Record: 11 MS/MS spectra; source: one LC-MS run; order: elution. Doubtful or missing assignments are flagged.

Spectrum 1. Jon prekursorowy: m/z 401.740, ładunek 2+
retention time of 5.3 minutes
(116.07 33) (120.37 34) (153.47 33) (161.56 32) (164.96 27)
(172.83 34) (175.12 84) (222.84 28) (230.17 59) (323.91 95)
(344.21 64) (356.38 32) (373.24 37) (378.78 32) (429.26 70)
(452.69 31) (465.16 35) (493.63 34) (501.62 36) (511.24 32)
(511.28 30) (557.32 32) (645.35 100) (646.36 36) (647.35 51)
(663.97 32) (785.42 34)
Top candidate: unknown

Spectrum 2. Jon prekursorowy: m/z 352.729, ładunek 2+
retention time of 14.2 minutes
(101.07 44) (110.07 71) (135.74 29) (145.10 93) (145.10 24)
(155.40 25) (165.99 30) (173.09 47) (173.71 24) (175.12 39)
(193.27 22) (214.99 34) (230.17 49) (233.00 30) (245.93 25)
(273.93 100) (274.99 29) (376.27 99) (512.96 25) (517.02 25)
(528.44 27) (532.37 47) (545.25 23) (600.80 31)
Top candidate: not identified

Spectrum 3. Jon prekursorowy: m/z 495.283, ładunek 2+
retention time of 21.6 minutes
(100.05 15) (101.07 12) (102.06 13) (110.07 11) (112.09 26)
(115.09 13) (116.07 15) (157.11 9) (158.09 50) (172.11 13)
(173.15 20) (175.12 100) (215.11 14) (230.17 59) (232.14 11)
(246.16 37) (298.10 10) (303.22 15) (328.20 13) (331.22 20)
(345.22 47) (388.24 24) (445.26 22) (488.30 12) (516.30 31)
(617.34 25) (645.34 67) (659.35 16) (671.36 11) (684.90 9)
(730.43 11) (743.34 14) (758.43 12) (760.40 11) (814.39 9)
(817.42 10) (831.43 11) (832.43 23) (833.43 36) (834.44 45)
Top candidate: (+229.16)-TGQELGR
Estimated confidence: very likely
Interpreted peaks: y1 = 175.12; y2 = 232.14; y3 = 345.22; y6 = 659.35; b1 = 331.22; b2 = 388.24; b3 = 516.30; b4 = 645.34; b5 = 758.43; y1-H2O = 157.11; y1-NH3 = 158.09; y2-NH3 = 215.11; y3-NH3 = 328.20; a1 = 303.22; a3 = 488.30; a4 = 617.34; a5 = 730.43; Q immonium = 101.07; E immonium = 102.06; R-NH3 immonium = 112.09; intact tag = 230.17

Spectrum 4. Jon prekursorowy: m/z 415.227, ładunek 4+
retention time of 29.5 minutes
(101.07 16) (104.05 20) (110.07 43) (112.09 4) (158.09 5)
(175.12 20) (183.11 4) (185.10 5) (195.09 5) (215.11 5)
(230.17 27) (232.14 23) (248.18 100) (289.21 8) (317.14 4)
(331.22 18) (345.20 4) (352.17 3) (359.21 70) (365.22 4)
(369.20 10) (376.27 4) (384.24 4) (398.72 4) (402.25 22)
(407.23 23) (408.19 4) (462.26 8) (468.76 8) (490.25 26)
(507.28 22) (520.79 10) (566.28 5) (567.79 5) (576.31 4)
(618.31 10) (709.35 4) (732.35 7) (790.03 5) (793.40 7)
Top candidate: no peptide assigned

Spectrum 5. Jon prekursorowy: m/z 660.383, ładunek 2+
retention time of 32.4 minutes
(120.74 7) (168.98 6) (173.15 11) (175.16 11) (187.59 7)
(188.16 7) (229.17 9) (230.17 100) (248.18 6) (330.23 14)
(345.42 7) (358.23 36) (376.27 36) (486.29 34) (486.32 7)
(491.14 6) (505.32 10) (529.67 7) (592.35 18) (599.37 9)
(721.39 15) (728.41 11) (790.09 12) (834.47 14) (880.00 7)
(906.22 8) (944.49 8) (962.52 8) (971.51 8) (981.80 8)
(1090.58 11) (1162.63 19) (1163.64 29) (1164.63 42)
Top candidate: (+229.16)-QQLESEK(+229.16)
Estimated confidence: very likely
Interpreted peaks: y1 = 376.27; y2 = 505.32; y3 = 592.35; y4 = 721.39; y5 = 834.47; y6 = 962.52; b1 = 358.23; b2 = 486.29; b3 = 599.37; b4 = 728.41; b6 = 944.49; a1 = 330.23; intact tag = 230.17

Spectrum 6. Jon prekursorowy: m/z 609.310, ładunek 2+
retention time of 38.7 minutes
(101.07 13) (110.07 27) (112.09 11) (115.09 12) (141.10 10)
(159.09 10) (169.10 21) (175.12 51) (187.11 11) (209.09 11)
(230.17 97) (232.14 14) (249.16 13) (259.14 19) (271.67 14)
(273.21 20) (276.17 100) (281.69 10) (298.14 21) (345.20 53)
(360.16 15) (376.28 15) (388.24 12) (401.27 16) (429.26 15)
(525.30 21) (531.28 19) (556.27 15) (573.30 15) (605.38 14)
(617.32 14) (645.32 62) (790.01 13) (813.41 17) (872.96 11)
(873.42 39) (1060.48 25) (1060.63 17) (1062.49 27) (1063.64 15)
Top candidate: (+229.16)-DWNPAETR
Estimated confidence: very likely
Interpreted peaks: y1 = 175.12; y2 = 276.17; y5 = 573.30; y7 = 873.42; b1 = 345.20; b2 = 531.28; b3 = 645.32; b5 = 813.41; y2-NH3 = 259.14; y5-NH3 = 556.27; a3 = 617.32; int PA-CO = 141.10; int PA = 169.10; int PAE = 298.14; R-NH3 immonium = 112.09; W immonium = 159.09; intact tag = 230.17

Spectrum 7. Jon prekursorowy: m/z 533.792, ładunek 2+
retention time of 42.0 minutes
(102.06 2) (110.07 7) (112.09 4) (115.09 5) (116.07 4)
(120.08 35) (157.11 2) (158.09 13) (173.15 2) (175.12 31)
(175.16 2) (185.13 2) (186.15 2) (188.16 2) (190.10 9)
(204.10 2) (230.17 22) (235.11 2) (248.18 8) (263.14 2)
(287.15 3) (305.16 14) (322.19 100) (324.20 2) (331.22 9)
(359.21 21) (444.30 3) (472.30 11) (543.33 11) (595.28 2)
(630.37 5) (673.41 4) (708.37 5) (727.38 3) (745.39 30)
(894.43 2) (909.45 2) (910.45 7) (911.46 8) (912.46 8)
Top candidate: (+229.16)-EIASDFR
Estimated confidence: very likely
Interpreted peaks: y1 = 175.12; y2 = 322.19; y5 = 595.28; y6 = 708.37; b1 = 359.21; b2 = 472.30; b3 = 543.33; b4 = 630.37; b5 = 745.39; y1-H2O = 157.11; y1-NH3 = 158.09; y2-NH3 = 305.16; b5-H2O = 727.38; a1 = 331.22; a2 = 444.30; int IA = 185.13; E immonium = 102.06; R-NH3 immonium = 112.09; F immonium = 120.08; intact tag = 230.17

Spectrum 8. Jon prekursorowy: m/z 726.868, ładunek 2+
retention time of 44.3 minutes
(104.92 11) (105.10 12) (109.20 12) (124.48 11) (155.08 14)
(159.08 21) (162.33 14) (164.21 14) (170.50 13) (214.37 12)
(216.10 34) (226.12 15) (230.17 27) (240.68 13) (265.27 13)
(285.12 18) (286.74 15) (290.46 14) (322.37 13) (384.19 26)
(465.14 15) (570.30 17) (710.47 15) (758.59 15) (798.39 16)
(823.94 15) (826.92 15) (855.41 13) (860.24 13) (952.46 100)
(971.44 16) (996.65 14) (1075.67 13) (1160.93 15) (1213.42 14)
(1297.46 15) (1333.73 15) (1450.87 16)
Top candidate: unidentified

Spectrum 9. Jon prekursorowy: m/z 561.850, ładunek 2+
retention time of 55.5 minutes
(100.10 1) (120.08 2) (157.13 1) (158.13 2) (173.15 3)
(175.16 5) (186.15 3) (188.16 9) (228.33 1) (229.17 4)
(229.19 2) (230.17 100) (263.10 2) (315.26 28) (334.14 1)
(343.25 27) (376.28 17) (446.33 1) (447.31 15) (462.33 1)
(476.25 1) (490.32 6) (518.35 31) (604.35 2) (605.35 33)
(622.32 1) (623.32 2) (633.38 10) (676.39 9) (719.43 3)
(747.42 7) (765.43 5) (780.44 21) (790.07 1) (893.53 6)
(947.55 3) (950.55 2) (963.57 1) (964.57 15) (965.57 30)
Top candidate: none found

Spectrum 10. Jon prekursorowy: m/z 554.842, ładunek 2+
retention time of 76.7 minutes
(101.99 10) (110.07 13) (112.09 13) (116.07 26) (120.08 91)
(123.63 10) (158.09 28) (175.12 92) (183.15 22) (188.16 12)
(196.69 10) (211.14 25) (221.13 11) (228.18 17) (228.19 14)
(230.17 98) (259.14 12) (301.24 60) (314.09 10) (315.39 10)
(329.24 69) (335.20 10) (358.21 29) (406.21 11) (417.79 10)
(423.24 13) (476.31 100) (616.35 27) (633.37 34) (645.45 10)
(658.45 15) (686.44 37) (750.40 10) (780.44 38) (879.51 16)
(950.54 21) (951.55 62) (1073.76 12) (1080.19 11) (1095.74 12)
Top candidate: (+229.16)-VFPLFTR
Estimated confidence: likely
Interpreted peaks: y1 = 175.12; y3 = 423.24; y5 = 633.37; y6 = 780.44; b1 = 329.24; b2 = 476.31; b4 = 686.44; y1-NH3 = 158.09; y2-NH3 = 259.14; y3-NH3 = 406.21; y5-NH3 = 616.35; a1 = 301.24; a4 = 658.45; int PL-CO = 183.15; int PL = 211.14; int FPL = 358.21; R-NH3 immonium = 112.09; F immonium = 120.08; intact tag = 230.17

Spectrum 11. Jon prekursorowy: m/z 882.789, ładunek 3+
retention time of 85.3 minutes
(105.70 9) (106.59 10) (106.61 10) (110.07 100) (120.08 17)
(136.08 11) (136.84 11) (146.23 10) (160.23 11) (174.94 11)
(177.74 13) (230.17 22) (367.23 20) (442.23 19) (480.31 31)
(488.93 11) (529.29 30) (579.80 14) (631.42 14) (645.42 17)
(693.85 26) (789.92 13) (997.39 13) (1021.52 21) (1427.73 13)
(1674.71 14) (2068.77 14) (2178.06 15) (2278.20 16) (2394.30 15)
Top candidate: (+229.16)-HLPEWEHLDFIWGLDAPWR
Estimated confidence: very likely
Interpreted peaks: y4 = 529.29; b1 = 367.23; b2 = 480.31; b6 = 1021.52; b7^2 = 579.80; b9^2 = 693.85; H immonium = 110.07; F immonium = 120.08; intact tag = 230.17

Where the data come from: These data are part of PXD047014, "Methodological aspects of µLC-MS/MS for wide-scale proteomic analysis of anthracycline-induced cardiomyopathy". Taxon: Oryctolagus cuniculus. The study tests whether microflow LC-MS/MS can replace nanoflow LC-MS/MS for deep TMT-based proteomics, applied to rabbit left ventricular myocardium from severe daunorubicin-induced cardiomyopathy. Three daunorubicin-treated and three saline control rabbits were TMT-labelled, pooled, and analysed after 1D or 2D (high-pH fractionation) separation. Sample conditions: strain: New Zealand White; material: left ventricular myocardium; tmt channels: daunorubicin-treated and saline control, 3 animals each. The protease here was trypsin. Fragmentation: HCD; instrument: Q Exactive.